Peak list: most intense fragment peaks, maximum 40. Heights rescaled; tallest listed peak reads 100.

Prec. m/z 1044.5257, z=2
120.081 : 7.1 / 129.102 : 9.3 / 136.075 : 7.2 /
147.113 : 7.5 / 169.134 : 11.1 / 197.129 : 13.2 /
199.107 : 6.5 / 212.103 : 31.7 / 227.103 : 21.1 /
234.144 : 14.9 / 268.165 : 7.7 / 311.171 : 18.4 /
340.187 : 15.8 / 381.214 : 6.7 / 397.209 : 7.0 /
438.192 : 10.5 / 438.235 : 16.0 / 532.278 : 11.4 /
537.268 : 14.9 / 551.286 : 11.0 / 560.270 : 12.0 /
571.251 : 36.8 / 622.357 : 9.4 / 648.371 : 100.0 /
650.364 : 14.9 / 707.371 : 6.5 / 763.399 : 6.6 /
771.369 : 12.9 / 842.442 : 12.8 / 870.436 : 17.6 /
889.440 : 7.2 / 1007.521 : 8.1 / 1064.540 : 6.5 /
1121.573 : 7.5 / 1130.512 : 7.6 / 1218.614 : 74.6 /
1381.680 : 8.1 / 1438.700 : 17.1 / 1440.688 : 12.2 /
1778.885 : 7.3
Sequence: VPNPELGYPGGPFDPLGFSK (firm, 99%)
Mods: none
Elemental formula: C99H142N22O28
Theoretical neutral mass: 2087.0364 Da
Error: +0.2 ppm
Backbone bonds with an ion: 15 of 19
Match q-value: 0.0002
Observed mass: 2087.037 Da
Residues whose order the peaks leave open: V1-P2, P4-E5, P12-F13, P15-L16
Ion assignments:
648.371,y6
1218.614,y12
571.251,int PGGPFD
212.103,int PN
227.103,int PE
311.171,b3
870.436,b8
1438.700,y14
438.235,y4
340.187,int PEL
234.144,y2
537.268,b5
197.129,b2
842.442,a8
1440.688,b14
560.270,int PELGY
169.134,a2
551.286,int PNPEL
129.102,y1-H2O
1007.521,y9
1381.680,y13
268.165,int PLG
147.113,y1
1121.573,y11
136.075,imm. Y
889.440,y17(2+)
120.081,imm. F
397.209,int PELG
381.214,y3
763.399,y7
707.371,b7
199.107,int PE-CO
1064.540,y10

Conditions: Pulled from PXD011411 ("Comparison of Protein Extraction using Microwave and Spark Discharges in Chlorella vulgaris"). Taxonomy: Chlorella vulgaris. Conditions of this sample: material: whole cells; treatment: spark discharge; extract: pellet; time: directly processed. Protease: trypsin. Run on Q Exactive, fragmented with HCD.